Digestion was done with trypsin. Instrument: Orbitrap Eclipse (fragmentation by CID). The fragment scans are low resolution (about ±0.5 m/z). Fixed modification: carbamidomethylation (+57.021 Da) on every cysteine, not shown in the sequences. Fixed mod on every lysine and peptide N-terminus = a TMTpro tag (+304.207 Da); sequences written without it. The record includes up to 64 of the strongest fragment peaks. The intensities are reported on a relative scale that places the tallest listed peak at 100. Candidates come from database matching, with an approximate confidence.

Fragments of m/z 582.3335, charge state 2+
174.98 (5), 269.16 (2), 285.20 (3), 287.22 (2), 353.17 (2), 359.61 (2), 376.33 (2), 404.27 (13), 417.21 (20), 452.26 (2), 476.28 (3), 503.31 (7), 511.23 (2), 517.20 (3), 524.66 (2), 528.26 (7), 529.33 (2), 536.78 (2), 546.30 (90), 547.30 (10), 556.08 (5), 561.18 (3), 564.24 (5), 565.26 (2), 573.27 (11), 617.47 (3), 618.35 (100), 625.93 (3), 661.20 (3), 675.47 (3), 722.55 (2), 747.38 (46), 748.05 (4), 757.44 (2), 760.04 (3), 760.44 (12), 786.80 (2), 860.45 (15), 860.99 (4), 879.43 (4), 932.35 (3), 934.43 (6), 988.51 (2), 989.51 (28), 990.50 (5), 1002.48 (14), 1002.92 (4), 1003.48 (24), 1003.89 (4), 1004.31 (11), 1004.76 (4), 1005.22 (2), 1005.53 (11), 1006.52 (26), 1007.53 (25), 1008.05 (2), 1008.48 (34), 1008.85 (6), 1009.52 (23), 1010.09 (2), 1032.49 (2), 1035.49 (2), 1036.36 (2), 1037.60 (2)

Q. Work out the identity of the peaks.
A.
mz,ion
174.98,y(1)
376.33,a(1)
404.27,b(1)
417.21,y(3)
503.31,b(2)
528.26,y(4)-H2O
529.33,y(4)-H2O 13C
546.30,y(4)
547.30,y(4) 13C
573.27,parent-H2O^2
618.35,b(3)
661.20,y(5)
747.38,b(4)
760.44,y(6)
860.45,b(5)
989.51,b(6)
990.50,b(6) 13C

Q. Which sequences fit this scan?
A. VVDELER
Certainty: 99%